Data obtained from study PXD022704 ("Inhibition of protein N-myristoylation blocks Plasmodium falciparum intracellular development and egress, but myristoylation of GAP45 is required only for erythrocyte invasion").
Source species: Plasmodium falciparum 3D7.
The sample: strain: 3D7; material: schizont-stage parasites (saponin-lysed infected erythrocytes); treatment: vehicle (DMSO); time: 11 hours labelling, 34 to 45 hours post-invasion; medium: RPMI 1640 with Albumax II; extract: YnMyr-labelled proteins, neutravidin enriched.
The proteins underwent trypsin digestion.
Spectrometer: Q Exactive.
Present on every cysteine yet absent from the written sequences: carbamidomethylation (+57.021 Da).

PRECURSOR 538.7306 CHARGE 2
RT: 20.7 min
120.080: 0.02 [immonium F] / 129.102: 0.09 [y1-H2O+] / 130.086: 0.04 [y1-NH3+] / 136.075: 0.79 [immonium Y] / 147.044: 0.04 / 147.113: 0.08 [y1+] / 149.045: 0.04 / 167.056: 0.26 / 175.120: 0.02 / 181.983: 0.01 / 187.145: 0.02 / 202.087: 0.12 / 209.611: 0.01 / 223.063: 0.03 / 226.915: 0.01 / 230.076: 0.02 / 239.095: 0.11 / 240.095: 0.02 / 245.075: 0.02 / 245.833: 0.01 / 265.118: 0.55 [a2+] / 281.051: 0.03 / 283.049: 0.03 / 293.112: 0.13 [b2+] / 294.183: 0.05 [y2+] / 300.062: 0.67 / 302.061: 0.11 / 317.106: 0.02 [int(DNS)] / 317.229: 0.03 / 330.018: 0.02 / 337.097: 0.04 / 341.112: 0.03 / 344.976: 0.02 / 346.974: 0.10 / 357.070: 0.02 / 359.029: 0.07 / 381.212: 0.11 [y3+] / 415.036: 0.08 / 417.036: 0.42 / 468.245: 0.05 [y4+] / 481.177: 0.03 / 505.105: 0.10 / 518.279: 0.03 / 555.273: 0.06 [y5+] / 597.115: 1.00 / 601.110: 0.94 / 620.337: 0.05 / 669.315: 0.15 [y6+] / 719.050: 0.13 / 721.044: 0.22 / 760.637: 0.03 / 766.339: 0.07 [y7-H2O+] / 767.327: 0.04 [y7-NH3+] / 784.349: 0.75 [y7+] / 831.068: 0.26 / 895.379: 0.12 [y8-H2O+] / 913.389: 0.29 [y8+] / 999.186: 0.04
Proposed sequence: YEDNSSSFK (0.99)
PTMs: none
Precursor mass error: +0.8 ppm
Matched intensity: 39%
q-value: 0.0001
Neutral mass: 1075.447 Da
Stretches of unproven order: none